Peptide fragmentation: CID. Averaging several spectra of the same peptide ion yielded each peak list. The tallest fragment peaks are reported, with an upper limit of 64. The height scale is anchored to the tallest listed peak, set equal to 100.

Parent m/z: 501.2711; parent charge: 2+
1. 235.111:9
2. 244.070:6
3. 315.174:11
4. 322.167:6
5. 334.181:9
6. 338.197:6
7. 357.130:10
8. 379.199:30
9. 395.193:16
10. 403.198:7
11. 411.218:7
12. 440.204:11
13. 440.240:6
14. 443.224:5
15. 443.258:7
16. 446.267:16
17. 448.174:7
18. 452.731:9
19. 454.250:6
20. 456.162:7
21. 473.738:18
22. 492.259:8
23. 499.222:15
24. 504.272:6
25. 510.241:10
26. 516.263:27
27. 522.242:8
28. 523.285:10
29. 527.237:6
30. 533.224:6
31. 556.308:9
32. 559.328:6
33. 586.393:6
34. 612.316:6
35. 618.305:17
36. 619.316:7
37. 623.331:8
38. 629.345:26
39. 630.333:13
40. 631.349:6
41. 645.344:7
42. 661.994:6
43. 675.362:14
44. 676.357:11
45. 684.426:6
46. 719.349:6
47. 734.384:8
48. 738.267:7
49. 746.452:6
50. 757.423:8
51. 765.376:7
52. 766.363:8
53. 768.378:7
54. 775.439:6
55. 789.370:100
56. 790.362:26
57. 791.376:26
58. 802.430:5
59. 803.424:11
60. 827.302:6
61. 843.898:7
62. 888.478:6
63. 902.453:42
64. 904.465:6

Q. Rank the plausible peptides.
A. VLC(+57.02)LHGFR
Estimated probability: 99%

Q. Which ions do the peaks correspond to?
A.
* 315.174 = y5++
* 379.199 = y3
* 395.193 = y6++
* 443.224 = y7-NH3++
* 492.259 = precursor-H2O++
* 499.222 = y4-NH3
* 516.263 = y4
* 612.316 = y5-NH3
* 623.331 = b5
* 629.345 = y5
* 789.370 = y6
* 790.362 = y6 M+1
* 791.376 = y6 M+2
* 902.453 = y7

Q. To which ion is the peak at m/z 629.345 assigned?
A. m/z 629.345 is y5: the last 5 residues (LHGFR), charge 1+.

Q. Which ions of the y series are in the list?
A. y3, y4, y5, y6 and y7.

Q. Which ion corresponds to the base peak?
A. Ion: y6. m/z: 789.370. Corresponds to the last 6 residues (CLHGFR), charge 1+.